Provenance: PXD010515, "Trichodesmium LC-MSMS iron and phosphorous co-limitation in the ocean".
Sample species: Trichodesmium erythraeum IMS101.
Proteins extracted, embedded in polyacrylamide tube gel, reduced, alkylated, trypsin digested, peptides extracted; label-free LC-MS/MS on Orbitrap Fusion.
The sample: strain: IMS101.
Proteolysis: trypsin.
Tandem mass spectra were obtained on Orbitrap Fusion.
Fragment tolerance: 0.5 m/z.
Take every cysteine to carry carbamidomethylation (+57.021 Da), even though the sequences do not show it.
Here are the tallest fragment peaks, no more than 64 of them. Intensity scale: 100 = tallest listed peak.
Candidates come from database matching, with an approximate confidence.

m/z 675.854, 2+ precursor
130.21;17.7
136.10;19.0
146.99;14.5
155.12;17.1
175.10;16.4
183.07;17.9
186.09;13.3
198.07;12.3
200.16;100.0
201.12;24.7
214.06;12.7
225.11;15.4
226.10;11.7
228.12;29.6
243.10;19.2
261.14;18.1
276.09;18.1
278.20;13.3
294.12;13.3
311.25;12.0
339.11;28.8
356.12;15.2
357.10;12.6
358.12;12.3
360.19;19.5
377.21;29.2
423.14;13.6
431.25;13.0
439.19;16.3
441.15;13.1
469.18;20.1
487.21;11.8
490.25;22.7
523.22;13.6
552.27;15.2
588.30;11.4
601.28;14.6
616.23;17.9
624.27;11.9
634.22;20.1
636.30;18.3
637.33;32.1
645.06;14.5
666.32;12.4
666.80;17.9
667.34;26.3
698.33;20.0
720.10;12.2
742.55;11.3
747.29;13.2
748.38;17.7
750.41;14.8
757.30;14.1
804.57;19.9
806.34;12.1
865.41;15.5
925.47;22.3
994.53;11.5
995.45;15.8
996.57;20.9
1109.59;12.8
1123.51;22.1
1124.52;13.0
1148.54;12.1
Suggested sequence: NIEEDLFIVMK
Posterior probability: 99%
Mods: none
Molecular formula: C61H99N13O19S
Bonds covered: 9 of 10
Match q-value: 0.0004
Residues whose order the peaks leave open: N1-I2
Fragment ions:
y1 146.99
a2 200.16
b2 228.12
y2-NH3 261.14
y2 278.20
b3-H2O 339.11
b3 357.10
y3-NH3 360.19
y3 377.21
b4-NH3 469.18
y4 490.25
b5 601.28
y5 637.33
p-H2O++ 666.80
y6 750.41
y7 865.41
y8 994.53
y9 1123.51
y9 isotope 1124.52